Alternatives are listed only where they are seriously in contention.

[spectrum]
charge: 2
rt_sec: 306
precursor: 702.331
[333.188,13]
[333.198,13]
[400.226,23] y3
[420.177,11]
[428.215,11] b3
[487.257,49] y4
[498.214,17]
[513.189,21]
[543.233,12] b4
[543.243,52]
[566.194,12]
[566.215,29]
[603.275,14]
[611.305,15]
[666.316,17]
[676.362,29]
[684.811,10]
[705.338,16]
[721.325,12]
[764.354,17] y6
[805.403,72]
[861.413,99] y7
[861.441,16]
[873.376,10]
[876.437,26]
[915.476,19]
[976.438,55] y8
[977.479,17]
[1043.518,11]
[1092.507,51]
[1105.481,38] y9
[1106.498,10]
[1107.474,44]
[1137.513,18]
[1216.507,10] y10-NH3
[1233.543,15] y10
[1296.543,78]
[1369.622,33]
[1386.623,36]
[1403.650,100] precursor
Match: (cam)-LQEDPNYSPQR
Posterior probability: 0.90
Molecular formula: C59H90N18O22; Monoisotopic mass: 1402.6477 Da; Intensity explained: 37%; Bonds covered: 7 of 10; Organism: Mus musculus; Measured neutral mass: 1402.647 Da; Residues whose order the peaks leave open: N6-Y7, P9-R11

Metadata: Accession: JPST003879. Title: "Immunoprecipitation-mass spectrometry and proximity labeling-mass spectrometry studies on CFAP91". Derived from Mus musculus. Recorded for this sample: method: nanoLC-MS/MS, timsTOF Pro. Proteolytic enzyme: trypsin.